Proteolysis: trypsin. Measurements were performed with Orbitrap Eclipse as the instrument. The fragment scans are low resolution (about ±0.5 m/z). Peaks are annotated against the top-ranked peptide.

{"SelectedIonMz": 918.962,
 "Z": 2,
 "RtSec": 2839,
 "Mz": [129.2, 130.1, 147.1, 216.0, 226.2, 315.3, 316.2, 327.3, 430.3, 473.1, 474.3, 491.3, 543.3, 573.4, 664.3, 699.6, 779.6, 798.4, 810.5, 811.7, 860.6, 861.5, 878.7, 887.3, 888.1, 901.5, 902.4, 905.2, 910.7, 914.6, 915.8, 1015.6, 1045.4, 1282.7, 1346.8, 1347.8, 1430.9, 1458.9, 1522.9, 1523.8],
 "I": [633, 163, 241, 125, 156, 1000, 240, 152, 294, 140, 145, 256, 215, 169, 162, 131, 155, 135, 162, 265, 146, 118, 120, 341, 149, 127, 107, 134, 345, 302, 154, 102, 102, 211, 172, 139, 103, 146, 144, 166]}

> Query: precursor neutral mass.
(m/z − 1.00728) × 2 = 1835.909 Da.

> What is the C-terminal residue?
Lysine, written K.

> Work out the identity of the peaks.
m/z 147.1: y1
m/z 315.3: y3
m/z 430.3: y4
m/z 543.3: y5
m/z 699.6: y7
m/z 914.6: y9
m/z 1346.8: y13
m/z 811.7: y15 2+
m/z 216.0: b2
m/z 491.3: b4
m/z 1522.9: b14
m/z 129.2: y1-H2O
m/z 327.3: b3-NH3
m/z 474.3: b4-NH3
m/z 810.5: b7 or y8-NH3
m/z 915.8: y9 isotope
m/z 1347.8: y13 isotope
m/z 1523.8: b14 isotope

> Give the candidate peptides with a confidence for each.
TNKFGDM[+15.9949]ISQGVIDPAK
Conf.: secure, 99%

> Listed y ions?
y1, y3, y4, y5, y7, y9, y13 and y15.

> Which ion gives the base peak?
For m/z 315.3, the assignment is y3: the last 3 residues (PAK), charge 1+.